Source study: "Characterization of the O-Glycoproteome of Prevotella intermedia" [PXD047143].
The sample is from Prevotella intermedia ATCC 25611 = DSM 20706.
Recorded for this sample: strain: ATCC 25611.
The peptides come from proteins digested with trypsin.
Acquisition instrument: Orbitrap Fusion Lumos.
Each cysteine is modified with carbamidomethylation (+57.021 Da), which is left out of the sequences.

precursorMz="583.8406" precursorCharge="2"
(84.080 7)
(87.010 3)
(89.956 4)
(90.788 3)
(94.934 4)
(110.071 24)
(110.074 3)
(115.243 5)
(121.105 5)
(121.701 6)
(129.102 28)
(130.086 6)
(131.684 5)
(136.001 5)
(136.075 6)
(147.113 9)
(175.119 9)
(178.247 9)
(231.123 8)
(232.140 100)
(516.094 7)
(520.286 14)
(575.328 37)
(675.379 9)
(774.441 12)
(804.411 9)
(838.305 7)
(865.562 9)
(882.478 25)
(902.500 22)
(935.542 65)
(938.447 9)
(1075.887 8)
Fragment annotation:
- y2, 232.140
- b8, 935.542
- p-NH3^2+, 575.328
- y8, 882.478
- imm. H, 110.071
- y1, 175.119
- imm. K-NH3, 84.080
Rank 1: KRHVSVIDGR, 90%
PTMs: none
Chemical formula: C49H87N19O14
Calculated monoisotopic mass: 1165.6680 Da
Precursor mass error: -1.1 ppm
Matched intensity: 55%
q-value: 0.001